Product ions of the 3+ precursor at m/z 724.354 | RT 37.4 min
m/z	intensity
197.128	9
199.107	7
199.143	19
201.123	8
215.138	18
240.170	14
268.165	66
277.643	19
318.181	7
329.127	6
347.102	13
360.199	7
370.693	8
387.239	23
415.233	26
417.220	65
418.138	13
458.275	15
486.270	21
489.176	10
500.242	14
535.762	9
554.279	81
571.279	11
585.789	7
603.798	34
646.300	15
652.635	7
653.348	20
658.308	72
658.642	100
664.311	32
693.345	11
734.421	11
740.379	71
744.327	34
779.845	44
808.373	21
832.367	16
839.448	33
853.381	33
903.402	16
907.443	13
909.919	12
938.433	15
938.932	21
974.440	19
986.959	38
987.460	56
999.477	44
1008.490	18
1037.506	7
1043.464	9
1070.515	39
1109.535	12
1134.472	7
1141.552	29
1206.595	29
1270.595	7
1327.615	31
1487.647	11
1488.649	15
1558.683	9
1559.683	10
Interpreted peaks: y3 (360.199) | y4 (417.220) | y5 (554.279) | y5^2 (277.643) | y6 (653.348) | y7 (740.379) | y7^2 (370.693) | y8 (839.448) | y9 (999.477) | y9^2 (500.242) | y10 (1070.515) | y10^2 (535.762) | y11 (1141.552) | y11^2 (571.279) | y12 (1270.595) | y13 (1327.615) | y13^2 (664.311) | y14 (1487.647) | y14^2 (744.327) | y15 (1558.683) | y15^2 (779.845) | y16^2 (853.381) | y17^2 (909.919) | y18^2 (938.433) | y19^2 (986.959) | y19^3 (658.308) | b2 (199.143) | int(VP) (197.128) | int(PGL) (268.165) | int(GLF) (318.181) | int(C(cam)GE) (347.102) | int(PGLF) (415.233) | int(AC(cam)GE) (418.138) | int(PGLFA) (486.270) | int(PGLFAC(cam)) (646.300) | y19^3 13C (658.642) | y18^2 13C (938.932) | y19^2 13C (987.460) | y14 13C (1488.649) | y15 13C (1559.683)
Proposed peptide: VVPGLFAC(cam)GEAAC(cam)VSVHGANR (very strong)
Calculated mass: 2170.0412 Da; Explained intensity: 78%; Backbone bonds with an ion: 17 of 20; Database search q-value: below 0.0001; Protein's organism: Chaetomium thermophilum; Neutral mass: 2170.040 Da

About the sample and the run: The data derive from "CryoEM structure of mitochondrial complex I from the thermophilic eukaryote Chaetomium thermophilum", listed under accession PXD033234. Species: Thermochaetoides thermophila. Sample conditions: material: purified mitochondrial complex I. Proteins were subjected to digestion with trypsin. Spectra were acquired by HCD fragmentation; the instrument was Orbitrap Fusion Lumos.